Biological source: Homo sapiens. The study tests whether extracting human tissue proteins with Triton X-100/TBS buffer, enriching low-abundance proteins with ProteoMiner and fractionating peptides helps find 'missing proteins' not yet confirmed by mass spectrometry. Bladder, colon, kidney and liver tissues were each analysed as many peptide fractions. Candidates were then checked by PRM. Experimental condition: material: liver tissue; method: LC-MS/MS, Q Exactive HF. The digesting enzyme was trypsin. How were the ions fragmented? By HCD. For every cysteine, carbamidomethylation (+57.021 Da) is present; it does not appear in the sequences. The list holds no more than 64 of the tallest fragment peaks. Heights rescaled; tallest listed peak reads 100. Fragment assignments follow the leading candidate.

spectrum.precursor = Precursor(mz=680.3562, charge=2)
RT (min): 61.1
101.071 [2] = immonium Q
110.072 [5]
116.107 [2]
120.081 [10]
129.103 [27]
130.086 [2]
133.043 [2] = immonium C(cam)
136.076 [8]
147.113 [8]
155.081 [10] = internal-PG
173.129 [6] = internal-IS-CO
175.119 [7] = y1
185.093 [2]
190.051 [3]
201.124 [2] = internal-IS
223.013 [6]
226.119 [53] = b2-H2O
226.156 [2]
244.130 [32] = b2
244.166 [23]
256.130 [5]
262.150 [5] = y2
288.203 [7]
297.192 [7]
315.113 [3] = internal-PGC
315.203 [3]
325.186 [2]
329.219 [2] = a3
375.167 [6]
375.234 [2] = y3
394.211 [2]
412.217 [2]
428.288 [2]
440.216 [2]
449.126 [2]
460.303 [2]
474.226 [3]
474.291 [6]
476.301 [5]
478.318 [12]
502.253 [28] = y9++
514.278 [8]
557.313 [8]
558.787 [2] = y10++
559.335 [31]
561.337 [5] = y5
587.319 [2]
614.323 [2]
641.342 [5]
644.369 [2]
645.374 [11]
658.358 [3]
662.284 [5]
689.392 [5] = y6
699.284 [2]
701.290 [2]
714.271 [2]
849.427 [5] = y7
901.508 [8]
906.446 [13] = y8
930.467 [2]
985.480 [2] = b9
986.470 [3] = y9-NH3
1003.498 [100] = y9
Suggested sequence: [Carbamyl]-SLLPGCQSVISR (prob. 0.99)
Monoisotopic mass: 1358.6976 Da
Precursor error: +0.2 ppm
Cleavages seen: 9 of 11